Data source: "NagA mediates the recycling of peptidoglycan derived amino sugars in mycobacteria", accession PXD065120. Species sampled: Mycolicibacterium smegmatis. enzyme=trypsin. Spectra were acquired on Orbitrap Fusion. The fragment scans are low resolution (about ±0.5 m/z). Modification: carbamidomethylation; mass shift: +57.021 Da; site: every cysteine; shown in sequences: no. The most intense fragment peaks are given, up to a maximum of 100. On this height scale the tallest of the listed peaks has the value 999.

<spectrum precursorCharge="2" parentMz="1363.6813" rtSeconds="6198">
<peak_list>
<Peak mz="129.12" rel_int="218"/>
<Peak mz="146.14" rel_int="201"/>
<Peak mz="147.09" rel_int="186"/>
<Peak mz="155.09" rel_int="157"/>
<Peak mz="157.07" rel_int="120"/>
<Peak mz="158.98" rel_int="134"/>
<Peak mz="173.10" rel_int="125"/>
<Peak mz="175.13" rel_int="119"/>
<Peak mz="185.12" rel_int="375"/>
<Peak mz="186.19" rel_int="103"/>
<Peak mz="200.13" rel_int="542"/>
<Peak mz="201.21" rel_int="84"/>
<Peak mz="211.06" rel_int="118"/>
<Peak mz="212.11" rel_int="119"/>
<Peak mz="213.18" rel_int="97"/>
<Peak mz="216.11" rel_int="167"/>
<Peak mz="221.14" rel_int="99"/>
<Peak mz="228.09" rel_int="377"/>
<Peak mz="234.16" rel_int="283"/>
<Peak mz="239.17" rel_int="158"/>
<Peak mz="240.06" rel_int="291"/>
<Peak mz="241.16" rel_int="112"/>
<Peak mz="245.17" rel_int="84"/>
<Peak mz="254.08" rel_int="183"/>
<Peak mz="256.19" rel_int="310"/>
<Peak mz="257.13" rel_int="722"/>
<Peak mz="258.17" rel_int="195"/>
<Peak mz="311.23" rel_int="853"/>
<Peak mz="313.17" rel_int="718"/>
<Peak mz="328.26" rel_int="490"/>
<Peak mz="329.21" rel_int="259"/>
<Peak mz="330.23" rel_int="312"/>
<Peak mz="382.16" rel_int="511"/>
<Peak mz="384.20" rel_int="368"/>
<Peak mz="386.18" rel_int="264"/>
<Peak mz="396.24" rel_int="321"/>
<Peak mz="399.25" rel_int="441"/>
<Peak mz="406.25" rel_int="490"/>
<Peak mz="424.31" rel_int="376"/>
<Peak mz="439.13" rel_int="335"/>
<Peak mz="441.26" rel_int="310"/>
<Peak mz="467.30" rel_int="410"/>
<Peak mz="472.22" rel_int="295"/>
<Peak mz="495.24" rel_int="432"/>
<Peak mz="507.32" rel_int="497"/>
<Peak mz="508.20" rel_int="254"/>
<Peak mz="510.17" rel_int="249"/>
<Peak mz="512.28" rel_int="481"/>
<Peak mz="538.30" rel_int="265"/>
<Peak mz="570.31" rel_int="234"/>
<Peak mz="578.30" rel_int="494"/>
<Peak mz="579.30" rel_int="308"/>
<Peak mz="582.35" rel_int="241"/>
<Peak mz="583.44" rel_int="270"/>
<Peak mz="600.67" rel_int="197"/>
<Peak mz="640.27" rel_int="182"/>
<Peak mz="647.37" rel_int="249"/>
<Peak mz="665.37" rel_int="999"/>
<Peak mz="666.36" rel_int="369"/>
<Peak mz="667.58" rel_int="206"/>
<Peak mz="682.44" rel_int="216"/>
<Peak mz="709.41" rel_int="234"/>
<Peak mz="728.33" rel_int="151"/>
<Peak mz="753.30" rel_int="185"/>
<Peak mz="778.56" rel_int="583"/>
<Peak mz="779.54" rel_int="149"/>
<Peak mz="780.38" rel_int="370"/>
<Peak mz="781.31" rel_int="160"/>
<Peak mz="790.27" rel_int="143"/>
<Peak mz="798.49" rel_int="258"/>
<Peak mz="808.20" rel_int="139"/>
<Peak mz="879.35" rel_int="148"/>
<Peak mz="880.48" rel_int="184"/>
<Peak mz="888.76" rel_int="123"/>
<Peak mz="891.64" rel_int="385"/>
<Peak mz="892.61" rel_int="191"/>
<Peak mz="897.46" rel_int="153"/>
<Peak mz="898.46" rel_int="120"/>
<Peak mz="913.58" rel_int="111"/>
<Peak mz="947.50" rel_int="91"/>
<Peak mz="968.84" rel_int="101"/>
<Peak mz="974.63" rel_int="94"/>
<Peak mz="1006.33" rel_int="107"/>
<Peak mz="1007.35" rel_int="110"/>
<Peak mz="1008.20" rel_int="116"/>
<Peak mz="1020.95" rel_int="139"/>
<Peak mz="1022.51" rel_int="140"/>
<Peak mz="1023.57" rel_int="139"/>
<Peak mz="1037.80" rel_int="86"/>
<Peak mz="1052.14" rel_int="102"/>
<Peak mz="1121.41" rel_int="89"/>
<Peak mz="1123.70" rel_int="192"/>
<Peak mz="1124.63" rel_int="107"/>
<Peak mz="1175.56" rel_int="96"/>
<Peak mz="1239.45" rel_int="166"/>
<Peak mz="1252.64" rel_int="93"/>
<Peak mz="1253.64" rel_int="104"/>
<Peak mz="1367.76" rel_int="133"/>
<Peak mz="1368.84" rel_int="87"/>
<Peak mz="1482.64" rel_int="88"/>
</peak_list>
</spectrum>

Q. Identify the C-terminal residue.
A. That is lysine (K).

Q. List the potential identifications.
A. LAQQAAGSAVAYLDDETMLLSATTASK
ID confidence: 0.99

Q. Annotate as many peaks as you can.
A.
m/z 147.09: y1
m/z 234.16: y2
m/z 406.25: y4
m/z 507.32: y5
m/z 578.30: y6
m/z 665.37: y7
m/z 778.56: y8
m/z 891.64: y9
m/z 1022.51: y10
m/z 1123.70: y11
m/z 1252.64: y12
m/z 1367.76: y13
m/z 1482.64: y14
m/z 185.12: b2
m/z 313.17: b3
m/z 441.26: b4
m/z 512.28: b5
m/z 583.44: b6
m/z 640.27: b7
m/z 897.46: b10
m/z 129.12: y1-H2O
m/z 216.11: y2-H2O
m/z 647.37: y7-H2O
m/z 424.31: b4-NH3
m/z 495.24: b5-NH3
m/z 709.41: b8-H2O
m/z 780.38: b9-H2O
m/z 880.48: b10-NH3
m/z 157.07: a2
m/z 798.49: b9 or y15²⁺
m/z 666.36: y7 isotope
m/z 779.54: y8 isotope
m/z 892.61: y9 isotope
m/z 1124.63: y11 isotope
m/z 1368.84: y13 isotope